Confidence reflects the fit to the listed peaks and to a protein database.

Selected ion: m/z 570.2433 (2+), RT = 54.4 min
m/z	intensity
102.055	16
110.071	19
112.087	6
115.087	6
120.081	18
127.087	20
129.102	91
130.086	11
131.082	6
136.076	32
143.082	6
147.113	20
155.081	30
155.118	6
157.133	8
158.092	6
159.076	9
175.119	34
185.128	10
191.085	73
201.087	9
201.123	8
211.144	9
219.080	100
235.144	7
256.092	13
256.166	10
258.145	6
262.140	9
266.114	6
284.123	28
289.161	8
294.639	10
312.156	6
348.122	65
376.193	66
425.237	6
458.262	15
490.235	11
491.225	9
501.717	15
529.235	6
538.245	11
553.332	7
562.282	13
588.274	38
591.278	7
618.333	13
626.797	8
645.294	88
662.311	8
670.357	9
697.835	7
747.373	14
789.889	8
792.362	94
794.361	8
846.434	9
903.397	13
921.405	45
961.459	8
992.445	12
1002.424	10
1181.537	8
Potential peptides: {"M(ox)AEFGPDSGGR": "99%"}
Molecular formula: C46H70N14O18S | Precursor mass error: +0.6 ppm | Matched intensity: 60% | Protein match: YEATS domain-containing protein 4 (YEATS4, O95619) | Residues: 5-15 | Species: Homo sapiens | Measured neutral mass: 1138.472 Da
Annotated peaks: b2+ 219.080, y8+ 792.362, y7+ 645.294, a2+ 191.085, y4+ 376.193, b3+ 348.122, y9+ 921.405, y6+ 588.274, y1+ 175.119, b2-CH4SO+ 155.081, b3-CH4SO+ 284.123, imm(F) 120.081, imm(E) 102.055, y9-H2O+ 903.397, y10+ 992.445, precursor-CH4SO++ 538.245, y6++ 294.639, y5+ 491.225, internal AE 201.087, y3+ 289.161, y1-NH3+ 158.092, imm(R-NH3) 112.087

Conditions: Origin (species): Homo sapiens. The sample: strain: primary erythroid progenitor (CFU-E) cells; material: whole cell lysate; clinical group: healthy donor; treatment: unstimulated, growth factor deprived; method: label-free LC-MS/MS, Q Exactive. Proteins were proteolysed with trypsin. Fragmentation mode: HCD.